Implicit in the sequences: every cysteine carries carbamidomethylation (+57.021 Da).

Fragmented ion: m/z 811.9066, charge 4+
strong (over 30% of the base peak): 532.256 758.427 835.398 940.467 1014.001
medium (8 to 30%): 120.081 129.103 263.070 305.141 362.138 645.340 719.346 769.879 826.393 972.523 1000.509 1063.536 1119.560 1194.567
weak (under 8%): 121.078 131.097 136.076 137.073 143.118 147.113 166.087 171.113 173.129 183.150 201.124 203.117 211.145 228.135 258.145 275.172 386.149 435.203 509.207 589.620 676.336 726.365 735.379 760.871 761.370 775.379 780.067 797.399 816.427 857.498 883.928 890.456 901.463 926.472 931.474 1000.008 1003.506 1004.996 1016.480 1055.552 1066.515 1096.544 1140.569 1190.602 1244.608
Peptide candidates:
1. KSEQDTLVHLGNESMPLFVM(+15.99)DVIIPCQK: 99%
Elemental formula: C141H230N36O45S3
Theoretical neutral mass: 3243.5978 Da
Mass error: -0.2 ppm
Bonds covered: 16 of 27
Order taken from the database: K1-V8, H9-E13
Fragment matches: 147.113 y1, 275.172 y2, 435.203 y3, 532.256 y4, 645.340 y5, 758.427 y6, 857.498 y7, 972.523 y8, 1119.560 y9, 901.463 b8, 726.365 b13++, 769.879 b14++, 835.398 b15++, 883.928 b16++, 589.620 b16+++, 940.467 b17++, 1014.001 b18++, 676.336 b18+++, 1063.536 b19++, 1194.567 b21++, 129.103 y1-H2O, 258.145 y2-NH3, 1055.552 y9-CH4SO, 760.871 b14-H2O++, 761.370 b14-NH3++, 826.393 b15-H2O++, 1004.996 b18-H2O++, 143.118 internal LG-CO, 171.113 internal LG, 183.150 internal PL-CO, 211.145 internal PL, 263.070 internal M(+15.99)D, 362.138 internal VM(+15.99)D, 386.149 internal PCQ, 509.207 internal FVM(+15.99)D, 719.346 internal PLFVM(+15.99)D, 120.081 F immonium

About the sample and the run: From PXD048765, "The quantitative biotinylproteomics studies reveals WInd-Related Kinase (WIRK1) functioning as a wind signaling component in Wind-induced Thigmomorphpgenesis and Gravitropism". The biological material was derived from Arabidopsis thaliana. Recorded for this sample: material: aerial parts; treatment: wind 4 m/s for 5 min; genotype: MKK1-TurboID transgenic. MS instrument: Orbitrap Fusion Lumos.